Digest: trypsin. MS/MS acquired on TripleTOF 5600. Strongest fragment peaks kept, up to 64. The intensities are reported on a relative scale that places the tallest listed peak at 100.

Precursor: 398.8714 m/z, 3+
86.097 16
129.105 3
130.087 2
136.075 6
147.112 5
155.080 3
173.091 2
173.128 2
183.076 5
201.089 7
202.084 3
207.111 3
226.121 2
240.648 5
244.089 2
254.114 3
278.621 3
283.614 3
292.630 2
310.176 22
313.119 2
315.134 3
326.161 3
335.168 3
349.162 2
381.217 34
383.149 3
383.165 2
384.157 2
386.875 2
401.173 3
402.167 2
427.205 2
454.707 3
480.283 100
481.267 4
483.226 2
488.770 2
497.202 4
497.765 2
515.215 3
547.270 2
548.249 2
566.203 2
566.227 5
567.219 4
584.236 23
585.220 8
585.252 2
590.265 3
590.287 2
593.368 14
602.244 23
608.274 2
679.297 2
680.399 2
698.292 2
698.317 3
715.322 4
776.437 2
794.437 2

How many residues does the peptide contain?
Residues: 11.

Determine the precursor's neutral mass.
The neutral mass is 1193.592 Da, from (m/z − 1.00728) × 3.

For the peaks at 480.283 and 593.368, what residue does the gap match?
The spacing of 113.085 matches leucine or isoleucine (L/I), whose residue mass is 113.084.

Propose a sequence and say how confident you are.
EAAENSLVAYK - 0.99

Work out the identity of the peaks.
y(4) 480.28; y(3) 381.22; b(6)-H2O 584.24; b(6) 602.24; y(2) 310.18; imm L/I 86.10; y(5) 593.37; b(6)-NH3 585.22; b(2) 201.09; imm Y 136.08; b(2)-H2O 183.08; y(4)++ 240.65; y(1) 147.11; b(5)-H2O 497.20; b(7) 715.32; b(4)-H2O 383.15; b(3)-H2O 254.11; NS internal 202.08; b(4) 401.17; b(5) 515.22; y(6) 680.40; y(7) 794.44; y(7)-H2O 776.44; y(9)++ 497.77; b(7)-NH3 698.29; y(1)-NH3 130.09; a(2) 173.09

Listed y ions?
y1, y2, y3, y4, y5, y6, y7 and y9.